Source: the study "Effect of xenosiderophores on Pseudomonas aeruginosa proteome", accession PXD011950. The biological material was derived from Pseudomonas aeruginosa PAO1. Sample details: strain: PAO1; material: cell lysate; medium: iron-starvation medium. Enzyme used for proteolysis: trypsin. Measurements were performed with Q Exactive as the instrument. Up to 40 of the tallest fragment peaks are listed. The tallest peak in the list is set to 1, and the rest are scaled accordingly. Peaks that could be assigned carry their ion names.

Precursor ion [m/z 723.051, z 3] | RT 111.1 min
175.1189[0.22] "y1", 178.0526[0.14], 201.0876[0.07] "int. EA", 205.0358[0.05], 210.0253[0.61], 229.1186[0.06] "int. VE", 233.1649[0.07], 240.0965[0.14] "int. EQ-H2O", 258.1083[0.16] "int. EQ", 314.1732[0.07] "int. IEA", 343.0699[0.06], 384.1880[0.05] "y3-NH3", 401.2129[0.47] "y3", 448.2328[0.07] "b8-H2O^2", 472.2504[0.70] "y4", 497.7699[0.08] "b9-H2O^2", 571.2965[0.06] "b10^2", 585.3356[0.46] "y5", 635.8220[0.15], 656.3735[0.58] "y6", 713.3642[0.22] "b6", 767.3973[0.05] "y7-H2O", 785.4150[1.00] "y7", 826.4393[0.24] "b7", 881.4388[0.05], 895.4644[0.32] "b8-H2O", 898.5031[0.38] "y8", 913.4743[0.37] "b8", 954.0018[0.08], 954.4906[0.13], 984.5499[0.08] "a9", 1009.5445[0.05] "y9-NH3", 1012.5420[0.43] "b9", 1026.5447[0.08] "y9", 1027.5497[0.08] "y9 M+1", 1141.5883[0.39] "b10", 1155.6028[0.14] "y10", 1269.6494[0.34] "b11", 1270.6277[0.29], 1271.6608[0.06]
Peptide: VVRNDELSVEQIEALAPER (0.99)
Molecular formula: C92H155N27O33
Calculated monoisotopic mass: 2166.1281 Da
Bonds covered: 12 of 18
From protein: Anthranilate synthase component 2 (trpG, P20576)
Position in protein: 28-46